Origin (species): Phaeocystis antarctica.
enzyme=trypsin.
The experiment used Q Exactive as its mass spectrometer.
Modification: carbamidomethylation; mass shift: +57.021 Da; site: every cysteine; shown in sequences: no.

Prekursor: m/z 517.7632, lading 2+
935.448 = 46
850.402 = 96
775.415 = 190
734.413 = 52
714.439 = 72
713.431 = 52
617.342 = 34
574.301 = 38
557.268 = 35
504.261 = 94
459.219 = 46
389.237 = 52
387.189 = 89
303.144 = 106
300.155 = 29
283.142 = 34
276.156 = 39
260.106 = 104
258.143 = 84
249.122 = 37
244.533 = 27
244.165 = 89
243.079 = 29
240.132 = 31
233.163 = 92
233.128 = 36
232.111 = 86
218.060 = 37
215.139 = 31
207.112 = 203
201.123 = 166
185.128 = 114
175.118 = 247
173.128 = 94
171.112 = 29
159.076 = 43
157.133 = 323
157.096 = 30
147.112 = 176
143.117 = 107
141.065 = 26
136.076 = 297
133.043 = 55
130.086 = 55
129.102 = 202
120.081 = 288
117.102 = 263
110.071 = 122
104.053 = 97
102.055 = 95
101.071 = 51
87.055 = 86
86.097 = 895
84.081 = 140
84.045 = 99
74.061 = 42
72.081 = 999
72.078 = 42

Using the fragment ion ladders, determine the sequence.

The precursor's neutral mass is 1033.512 Da, given m/z 517.7632 and charge 2+.

y ions in order from the C-terminus, measured from water plus a proton (19.018):
y1 147.112: +128.094 = K
y2 276.156: +129.044 = E
y3 389.237: +113.081 = L/I
y4 504.261: +115.024 = D
y5 617.342: +113.081 = L/I
y7 775.415: +158.073 = tentatively A + S, or G + T, order unknown
y8 935.448: +160.033 = C(+57.02)
Spacing between the final y ion and MH+: 99.07 = V

The steps fix VC[gap 158.073]LDLEK, where a mass stands for residues that they leave open. Leu and Ile weigh the same, so both are written L.

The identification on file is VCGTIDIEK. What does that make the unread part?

158.073 = GT (calculated 158.069)
The whole peptide comes to 1033.511 Da, against 1033.512 measured.

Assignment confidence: 99%
Identified fragments: 72.081 is Imm-V; 74.061 is Imm-T; 84.045 is Imm-E-18; 84.081 is Imm-K-17; 86.097 is Imm-L/I; 102.055 is Imm-E; 129.102 is y1-18; 130.086 is y1-17; 133.043 is Imm-C(cam); 141.065 is int. GT-18; 147.112 is y1; 159.076 is int. GT; 215.139 is int. TI; 218.060 is int. CG; 232.111 is a2; 258.143 is y2-18; 260.106 is b2; 276.156 is y2; 387.189 is int. GTID; 389.237 is y3; 459.219 is y8-18^2; 504.261 is y4; 617.342 is y5; 775.415 is y7; 935.448 is y8